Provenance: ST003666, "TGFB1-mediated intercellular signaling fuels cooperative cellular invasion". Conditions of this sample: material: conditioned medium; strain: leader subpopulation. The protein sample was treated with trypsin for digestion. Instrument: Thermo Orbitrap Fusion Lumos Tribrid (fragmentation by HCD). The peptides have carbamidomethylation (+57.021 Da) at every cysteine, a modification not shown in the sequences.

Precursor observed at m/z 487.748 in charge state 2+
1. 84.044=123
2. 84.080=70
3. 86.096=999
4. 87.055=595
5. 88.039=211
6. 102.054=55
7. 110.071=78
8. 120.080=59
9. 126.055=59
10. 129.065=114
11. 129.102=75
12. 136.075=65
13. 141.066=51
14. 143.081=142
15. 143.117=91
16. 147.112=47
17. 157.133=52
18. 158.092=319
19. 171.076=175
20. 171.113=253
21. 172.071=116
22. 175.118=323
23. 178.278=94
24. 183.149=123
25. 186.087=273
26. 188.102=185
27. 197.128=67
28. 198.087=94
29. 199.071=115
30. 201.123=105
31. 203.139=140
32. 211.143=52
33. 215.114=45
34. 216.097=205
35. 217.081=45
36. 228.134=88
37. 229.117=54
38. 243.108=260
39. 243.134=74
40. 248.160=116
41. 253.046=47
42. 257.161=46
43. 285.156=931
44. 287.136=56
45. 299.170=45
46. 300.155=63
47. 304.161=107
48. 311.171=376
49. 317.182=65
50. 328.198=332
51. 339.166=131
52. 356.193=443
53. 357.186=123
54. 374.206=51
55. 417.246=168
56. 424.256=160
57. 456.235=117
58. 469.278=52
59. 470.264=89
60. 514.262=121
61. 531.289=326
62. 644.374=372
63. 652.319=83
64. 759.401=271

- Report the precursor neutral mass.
  Neutral mass: 973.481 Da; formula: (m/z − 1.00728) × 2.

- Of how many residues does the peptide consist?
  A total of 8 residues.

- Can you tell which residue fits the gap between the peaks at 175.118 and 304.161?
  The step is 129.043; glutamate (E) has residue mass 129.043 and matches it.

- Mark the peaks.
  84.044 [Imm-E-H2O]; 86.096 [Imm-L/I]; 87.055 [a1]; 88.039 [Imm-D]; 102.054 [Imm-E]; 158.092 [y1-NH3]; 175.118 [y1]; 188.102 [a2]; 198.087 [b2-H2O]; 199.071 [b2-NH3]; 216.097 [b2]; 287.136 [y2-NH3]; 304.161 [y2]; 417.246 [y3]; 470.264 [internal LNLE]; 514.262 [y4-NH3]; 531.289 [y4]; 644.374 [y5]; 759.401 [y6]

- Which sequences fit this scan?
  NTDLNLER, 99%

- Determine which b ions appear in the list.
  b2.

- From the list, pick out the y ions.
  y1, y2, y3, y4, y5 and y6.